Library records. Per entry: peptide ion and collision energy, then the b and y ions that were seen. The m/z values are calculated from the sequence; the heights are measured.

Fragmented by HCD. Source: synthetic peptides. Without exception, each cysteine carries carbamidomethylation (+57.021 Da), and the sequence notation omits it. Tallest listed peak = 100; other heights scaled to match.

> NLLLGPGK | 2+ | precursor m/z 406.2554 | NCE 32
147.113 53 y1
204.134 3 y2
228.134 100 b2
301.187 5 y3
341.218 35 b3
349.234 2 y7²⁺
358.208 9 y4
454.302 2 b4
471.293 5 y5
511.324 1 b5
584.377 16 y6

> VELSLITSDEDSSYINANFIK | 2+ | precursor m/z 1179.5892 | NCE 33
147.113 64 y1
229.118 100 b2
260.197 56 y2
429.234 48 b4
706.388 62 y6
1156.600 45 y10
1703.776 81 y15

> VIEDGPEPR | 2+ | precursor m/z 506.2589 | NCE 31
175.119 7 y1
213.160 39 b2
249.637 2 y4²⁺
272.172 40 y2
278.148 3 y5²⁺
335.661 1 y6²⁺
342.202 3 b3
400.183 1 y7²⁺
401.214 1 y3
456.725 1 y8²⁺
457.229 2 b4
498.267 10 y4
514.251 1 b5
555.289 56 y5
611.304 1 b6
670.315 32 y6
799.358 100 y7
837.399 1 b8
912.442 10 y8

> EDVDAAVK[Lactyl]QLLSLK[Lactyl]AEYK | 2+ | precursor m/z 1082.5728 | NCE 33
147.113 16 y1
245.077 34 b2
310.176 49 y2
344.145 13 b3
439.219 21 y3
459.172 17 b4
510.256 66 y4
530.209 24 b5
601.246 68 b6
700.315 22 b7
710.372 74 y5
823.456 39 y6
900.431 14 b8
910.488 100 y7
1023.572 76 y8
1028.490 7 b9
1136.656 62 y9
1141.573 10 b10
1264.715 52 y10
1464.831 86 y11
1563.899 36 y12
1634.936 22 y13
1705.974 5 y14
1821.000 3 y15

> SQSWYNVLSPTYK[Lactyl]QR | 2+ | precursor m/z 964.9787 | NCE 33
175.119 24 y1
216.098 25 b2
303.130 19 b3
303.178 5 y2
503.294 7 y3
666.357 9 y4
864.457 73 y6
865.384 7 b7
951.489 90 y7
1064.573 100 y8
1163.642 25 y9
1277.685 54 y10
1440.748 44 y11
1713.859 9 y13

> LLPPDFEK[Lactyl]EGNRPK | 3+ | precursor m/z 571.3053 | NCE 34
147.113 39 y1
227.175 12 b2
244.166 13 y2
450.749 3 y7²⁺
514.310 3 y4
571.292 13 b9²⁺
571.331 22 y5
588.804 9 y9²⁺
646.318 8 y10²⁺
694.844 66 y11²⁺
700.374 20 y6
743.370 100 y12²⁺
900.490 11 y7
1029.532 8 y8
1176.601 6 y9
1291.628 6 y10
1388.680 7 y11

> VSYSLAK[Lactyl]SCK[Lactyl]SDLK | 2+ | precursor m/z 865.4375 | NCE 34
147.113 100 y1
187.108 44 b2
260.197 55 y2
462.256 68 y4
662.372 38 y5

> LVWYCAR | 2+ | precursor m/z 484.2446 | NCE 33
175.119 14 y1
213.160 11 b2
246.156 5 y2
399.239 1 b3
406.187 13 y3
569.250 42 y4
755.329 100 y5
854.398 11 y6

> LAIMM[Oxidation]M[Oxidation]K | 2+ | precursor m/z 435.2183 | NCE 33
147.113 27 y1
185.128 92 b2
294.148 42 y2
343.158 8 y5²⁺
441.184 56 y3
572.224 100 y4
685.308 55 y5
756.345 38 y6

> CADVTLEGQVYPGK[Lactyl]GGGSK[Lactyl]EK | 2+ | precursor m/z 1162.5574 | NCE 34
563.304 7 y4
620.325 5 y5
677.346 9 y6
734.368 27 y7
846.366 6 b8
934.484 4 y8
991.505 29 y9
1088.558 100 y10
1251.622 30 y11
1350.690 8 y12
1535.770 13 y14
1664.813 6 y15